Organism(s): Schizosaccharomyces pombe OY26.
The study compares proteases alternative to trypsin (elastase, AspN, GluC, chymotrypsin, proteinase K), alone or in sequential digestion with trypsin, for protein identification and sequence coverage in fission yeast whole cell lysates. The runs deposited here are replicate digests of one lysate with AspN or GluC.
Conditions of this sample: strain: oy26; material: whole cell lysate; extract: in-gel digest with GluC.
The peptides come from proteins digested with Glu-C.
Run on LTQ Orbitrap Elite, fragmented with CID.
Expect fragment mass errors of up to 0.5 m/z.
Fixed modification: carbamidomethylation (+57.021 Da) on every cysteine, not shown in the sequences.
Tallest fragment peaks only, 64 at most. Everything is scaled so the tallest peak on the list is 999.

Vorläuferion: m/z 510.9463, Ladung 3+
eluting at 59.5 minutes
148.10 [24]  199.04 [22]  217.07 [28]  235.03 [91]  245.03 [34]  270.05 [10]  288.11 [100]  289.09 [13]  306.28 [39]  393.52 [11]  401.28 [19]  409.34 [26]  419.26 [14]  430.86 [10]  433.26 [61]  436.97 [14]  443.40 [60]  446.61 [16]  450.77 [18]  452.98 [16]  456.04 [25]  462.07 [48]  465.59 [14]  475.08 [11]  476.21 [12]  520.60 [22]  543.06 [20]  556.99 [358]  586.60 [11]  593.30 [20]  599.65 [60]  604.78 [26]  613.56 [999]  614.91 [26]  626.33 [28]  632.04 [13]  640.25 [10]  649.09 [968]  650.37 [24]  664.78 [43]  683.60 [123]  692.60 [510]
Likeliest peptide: ADRQRSSVVLIASE [90%]
Modifications: none
Theoretical neutral mass: 1529.8162 Da
Intensity explained: 81%
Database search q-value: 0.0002
Protein match: Probable serine hydroxymethyltransferase, cytosolic (SPAC24C9.12c, O13972)
Location: 27-40
Organism: Schizosaccharomyces pombe
Residues the ladder does not order: A1-L10
Annotated peaks:
148.10 [24](y1+)  199.04 [22](n/a)  217.07 [28](y2-H2O+)  235.03 [91](y2+)  245.03 [34](n/a)  270.05 [10](n/a)  288.11 [100](y3-H2O+)  289.09 [13](n/a)  306.28 [39](y3+)  393.52 [11](n/a)  401.28 [19](n/a)  409.34 [26](n/a)  419.26 [14](n/a)  430.86 [10](n/a)  433.26 [61](n/a)  436.97 [14](n/a)  443.40 [60](n/a)  446.61 [16](n/a)  450.77 [18](n/a)  452.98 [16](n/a)  456.04 [25](n/a)  462.07 [48](n/a)  465.59 [14](n/a)  475.08 [11](n/a)  476.21 [12](n/a)  520.60 [22](n/a)  543.06 [20](n/a)  556.99 [358](b10++)  586.60 [11](n/a)  593.30 [20](n/a)  599.65 [60](n/a)  604.78 [26](n/a)  613.56 [999](b11++)  614.91 [26](n/a)  626.33 [28](n/a)  632.04 [13](n/a)  640.25 [10](n/a)  649.09 [968](b12++)  650.37 [24](n/a)  664.78 [43](n/a)  683.60 [123](b13-H2O++)  692.60 [510](b13++)